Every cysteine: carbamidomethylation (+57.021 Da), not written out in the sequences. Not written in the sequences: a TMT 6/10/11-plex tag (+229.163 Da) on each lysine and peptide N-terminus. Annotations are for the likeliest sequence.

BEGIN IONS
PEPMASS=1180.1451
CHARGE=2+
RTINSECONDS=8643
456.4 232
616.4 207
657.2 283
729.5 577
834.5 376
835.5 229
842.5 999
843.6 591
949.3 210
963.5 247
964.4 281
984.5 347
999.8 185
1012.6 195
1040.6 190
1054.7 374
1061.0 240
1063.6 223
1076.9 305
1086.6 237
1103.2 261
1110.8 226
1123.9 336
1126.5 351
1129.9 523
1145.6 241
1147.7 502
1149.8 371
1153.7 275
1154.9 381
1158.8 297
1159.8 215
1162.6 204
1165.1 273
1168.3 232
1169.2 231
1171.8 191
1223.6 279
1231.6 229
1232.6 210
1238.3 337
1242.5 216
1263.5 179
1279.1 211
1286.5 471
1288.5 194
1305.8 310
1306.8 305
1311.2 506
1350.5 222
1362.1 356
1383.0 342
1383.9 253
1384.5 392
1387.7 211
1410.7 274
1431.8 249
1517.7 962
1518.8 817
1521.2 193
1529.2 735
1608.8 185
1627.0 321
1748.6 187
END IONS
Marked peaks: b2 (456.4) | b3 (616.4) | b4 (729.5) | y5 (834.5) | y5 M+1 (835.5) | b5 (842.5) | b5 M+1 (843.6) | b7 (1054.7) | y9 (1305.8) | y9 M+1 (1306.8) | y11 (1517.7) | y11 M+1 (1518.8)
Best match: LLCLLPDNELDSLEEK (prob. 99%)
Molecular formula: C98[13C]8H177N21[15N]2O34S; Mass error: -0.1 ppm; Explained intensity: 29%; Organism: Homo sapiens; Measured neutral mass: 2358.276 Da

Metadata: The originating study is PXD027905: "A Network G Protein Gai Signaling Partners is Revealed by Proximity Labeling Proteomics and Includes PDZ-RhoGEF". Source species: Homo sapiens. Cleavage enzyme: trypsin. Spectra from Orbitrap Fusion, fragmentation method CID. Expect fragment mass errors of up to 0.5 m/z.